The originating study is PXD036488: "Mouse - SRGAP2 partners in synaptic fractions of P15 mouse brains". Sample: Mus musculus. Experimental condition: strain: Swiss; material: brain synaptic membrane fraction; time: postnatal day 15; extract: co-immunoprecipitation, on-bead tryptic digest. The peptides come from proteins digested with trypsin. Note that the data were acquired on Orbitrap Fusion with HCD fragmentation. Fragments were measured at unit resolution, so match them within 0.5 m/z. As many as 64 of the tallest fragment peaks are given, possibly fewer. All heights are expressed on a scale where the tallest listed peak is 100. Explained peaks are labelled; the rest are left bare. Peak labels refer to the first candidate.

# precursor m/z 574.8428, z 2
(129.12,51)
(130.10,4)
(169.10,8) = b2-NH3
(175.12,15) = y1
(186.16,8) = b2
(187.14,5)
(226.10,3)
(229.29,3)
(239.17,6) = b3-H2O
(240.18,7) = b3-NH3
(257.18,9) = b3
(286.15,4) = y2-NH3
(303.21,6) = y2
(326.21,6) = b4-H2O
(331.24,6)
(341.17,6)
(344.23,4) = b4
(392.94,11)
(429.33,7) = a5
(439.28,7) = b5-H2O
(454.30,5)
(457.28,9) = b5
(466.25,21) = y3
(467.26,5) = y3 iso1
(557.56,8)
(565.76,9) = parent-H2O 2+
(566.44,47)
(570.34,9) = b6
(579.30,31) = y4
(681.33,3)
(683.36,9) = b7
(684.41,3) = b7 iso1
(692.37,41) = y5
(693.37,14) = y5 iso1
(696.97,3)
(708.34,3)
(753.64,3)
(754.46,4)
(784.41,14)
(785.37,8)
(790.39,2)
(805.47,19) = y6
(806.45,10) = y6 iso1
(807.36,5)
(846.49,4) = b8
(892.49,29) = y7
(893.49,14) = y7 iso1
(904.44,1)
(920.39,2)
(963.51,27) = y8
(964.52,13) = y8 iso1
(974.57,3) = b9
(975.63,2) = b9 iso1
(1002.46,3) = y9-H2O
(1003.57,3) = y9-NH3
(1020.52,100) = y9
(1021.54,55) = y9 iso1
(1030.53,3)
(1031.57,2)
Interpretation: KGASLLLYQR
Conf.: 99%
Chemical formula: C52H89N15O14 | Bond coverage: 9 of 9 | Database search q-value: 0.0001 | Source protein: SLIT-ROBO Rho GTPase-activating protein 2 (Srgap2, Q91Z67) | Protein positions: 751-760 | Neutral mass: 1147.671 Da | Residues whose order the peaks leave open: none